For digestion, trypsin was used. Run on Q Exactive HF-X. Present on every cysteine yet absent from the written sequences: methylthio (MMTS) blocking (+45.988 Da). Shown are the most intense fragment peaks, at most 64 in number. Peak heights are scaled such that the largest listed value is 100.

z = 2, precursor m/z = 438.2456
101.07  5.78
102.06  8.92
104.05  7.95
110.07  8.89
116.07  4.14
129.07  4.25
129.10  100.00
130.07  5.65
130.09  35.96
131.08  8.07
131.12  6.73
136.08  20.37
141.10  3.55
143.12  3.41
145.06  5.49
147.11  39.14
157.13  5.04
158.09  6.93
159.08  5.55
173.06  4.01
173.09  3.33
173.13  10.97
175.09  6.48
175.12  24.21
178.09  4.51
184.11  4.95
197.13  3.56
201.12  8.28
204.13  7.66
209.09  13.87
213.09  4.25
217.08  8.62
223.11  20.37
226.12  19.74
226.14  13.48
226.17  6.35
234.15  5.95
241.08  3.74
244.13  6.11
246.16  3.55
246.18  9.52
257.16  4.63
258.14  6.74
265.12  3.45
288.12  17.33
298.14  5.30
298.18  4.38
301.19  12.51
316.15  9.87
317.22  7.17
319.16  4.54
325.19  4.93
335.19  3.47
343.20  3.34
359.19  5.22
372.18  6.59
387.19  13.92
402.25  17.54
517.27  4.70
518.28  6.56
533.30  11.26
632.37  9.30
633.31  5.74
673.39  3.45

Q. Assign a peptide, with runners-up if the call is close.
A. DKVTDAVK
Conf.: high

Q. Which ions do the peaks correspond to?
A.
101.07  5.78 unassigned
102.06  8.92 unassigned
104.05  7.95 unassigned
110.07  8.89 unassigned
116.07  4.14 unassigned
129.07  4.25 unassigned
129.10  100.00 y1-H2O
130.07  5.65 unassigned
130.09  35.96 y1-NH3
131.08  8.07 unassigned
131.12  6.73 unassigned
136.08  20.37 unassigned
141.10  3.55 unassigned
143.12  3.41 unassigned
145.06  5.49 unassigned
147.11  39.14 y1
157.13  5.04 unassigned
158.09  6.93 unassigned
159.08  5.55 unassigned
173.06  4.01 unassigned
173.09  3.33 unassigned
173.13  10.97 unassigned
175.09  6.48 unassigned
175.12  24.21 unassigned
178.09  4.51 unassigned
184.11  4.95 unassigned
197.13  3.56 unassigned
201.12  8.28 unassigned
204.13  7.66 unassigned
209.09  13.87 unassigned
213.09  4.25 unassigned
217.08  8.62 unassigned
223.11  20.37 unassigned
226.12  19.74 b2-H2O
226.14  13.48 unassigned
226.17  6.35 unassigned
234.15  5.95 unassigned
241.08  3.74 unassigned
244.13  6.11 b2
246.16  3.55 unassigned
246.18  9.52 y2
257.16  4.63 unassigned
258.14  6.74 y5-H2O++
265.12  3.45 unassigned
288.12  17.33 internal TDA
298.14  5.30 internal VTD-H2O
298.18  4.38 unassigned
301.19  12.51 unassigned
316.15  9.87 internal VTD
317.22  7.17 y3
319.16  4.54 unassigned
325.19  4.93 b3-H2O
335.19  3.47 unassigned
343.20  3.34 b3
359.19  5.22 unassigned
372.18  6.59 unassigned
387.19  13.92 internal VTDA
402.25  17.54 unassigned
517.27  4.70 unassigned
518.28  6.56 unassigned
533.30  11.26 y5
632.37  9.30 unassigned
633.31  5.74 unassigned
673.39  3.45 unassigned

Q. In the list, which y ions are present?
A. y1, y2, y3 and y5.

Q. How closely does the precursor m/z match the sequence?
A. Theory gives m/z 438.2453; the error is then +0.7 ppm.

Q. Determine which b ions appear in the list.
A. b2 and b3.